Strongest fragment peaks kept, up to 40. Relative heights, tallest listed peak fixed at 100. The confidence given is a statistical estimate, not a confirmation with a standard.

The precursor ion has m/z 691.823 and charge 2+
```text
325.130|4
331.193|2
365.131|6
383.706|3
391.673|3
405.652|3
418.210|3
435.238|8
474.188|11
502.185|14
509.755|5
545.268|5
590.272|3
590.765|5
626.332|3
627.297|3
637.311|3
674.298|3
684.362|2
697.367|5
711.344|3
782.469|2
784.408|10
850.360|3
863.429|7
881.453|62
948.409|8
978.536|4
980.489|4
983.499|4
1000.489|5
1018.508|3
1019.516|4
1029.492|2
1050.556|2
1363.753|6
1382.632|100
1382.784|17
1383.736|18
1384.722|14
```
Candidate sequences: {"GFC(cam)HPSYVPYR": "secure"}
Mods: carbamidomethylation on C3
Bonds covered: 5 of 10
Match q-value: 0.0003
Source protein: Keratin-associated protein (Krtap13-1, Q8K198)
Taxon: Mus musculus
Measured neutral mass: 1381.631 Da
Order taken from the database: G1-C3, Y7-V8, P9-R11
Assignments:
- y3, 435.24
- y5, 697.37
- y6, 784.41
- y7, 881.45
- y8, 1018.51
- y8^2, 509.76
- b3, 365.13
- b4, 502.19
- b8, 948.41
- y3-NH3, 418.21
- y7-H2O, 863.43
- y8-H2O, 1000.49
- p, 1382.63

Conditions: Organism: Mus musculus. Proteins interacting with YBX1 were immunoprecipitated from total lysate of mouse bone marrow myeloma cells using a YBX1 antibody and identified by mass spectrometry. Conditions of this sample: material: bone marrow myeloma cells; treatment: immunoprecipitation with anti-YBX1 antibody; extract: YBX1 immunoprecipitate, in-gel trypsin digest. Enzymatic digestion was performed using trypsin. Fragmentation: CID; instrument: Q Exactive HF.